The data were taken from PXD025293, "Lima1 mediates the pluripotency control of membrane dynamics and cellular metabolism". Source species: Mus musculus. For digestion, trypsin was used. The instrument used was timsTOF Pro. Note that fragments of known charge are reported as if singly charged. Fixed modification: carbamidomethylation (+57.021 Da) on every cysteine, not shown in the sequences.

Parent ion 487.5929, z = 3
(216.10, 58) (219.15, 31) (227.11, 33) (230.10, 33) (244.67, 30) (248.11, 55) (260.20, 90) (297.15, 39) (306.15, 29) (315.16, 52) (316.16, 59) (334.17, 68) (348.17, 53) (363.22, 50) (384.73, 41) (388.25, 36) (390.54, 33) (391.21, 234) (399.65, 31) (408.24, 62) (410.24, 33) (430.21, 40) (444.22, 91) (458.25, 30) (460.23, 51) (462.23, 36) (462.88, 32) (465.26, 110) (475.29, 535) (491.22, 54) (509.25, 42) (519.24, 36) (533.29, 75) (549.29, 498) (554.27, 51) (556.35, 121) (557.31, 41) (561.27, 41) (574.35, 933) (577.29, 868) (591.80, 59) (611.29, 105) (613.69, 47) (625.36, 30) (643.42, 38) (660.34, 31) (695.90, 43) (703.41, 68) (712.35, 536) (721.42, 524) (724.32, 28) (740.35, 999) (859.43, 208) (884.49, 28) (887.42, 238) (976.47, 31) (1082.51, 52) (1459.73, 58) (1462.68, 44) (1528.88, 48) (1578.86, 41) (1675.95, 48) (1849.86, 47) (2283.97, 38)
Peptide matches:
* SRFWYFVSQLK (firm, 99%)
Modifications: none; Chemical formula: C72H101N17O16; Theoretical neutral mass: 1459.7612 Da; Matched intensity: 76%; From protein: Large ribosomal subunit protein eL20 (Rpl18a, P62717); Location: 42-52
Peak identities: 260.20 y2 | 388.25 y3 | 475.29 y4 | 574.35 y5 | 721.42 y6 | 884.49 y7 | 391.21 b3 | 577.29 b4 | 740.35 b5 | 887.42 b6 | 444.22 b6 2+ | 556.35 y5-H2O | 703.41 y6-H2O | 227.11 b2-NH3 | 363.22 a3 | 549.29 a4 | 712.35 a5 | 859.43 a6 | 297.15 int(VSQ-H2O) | 315.16 int(VSQ) | 462.23 int(FVSQ)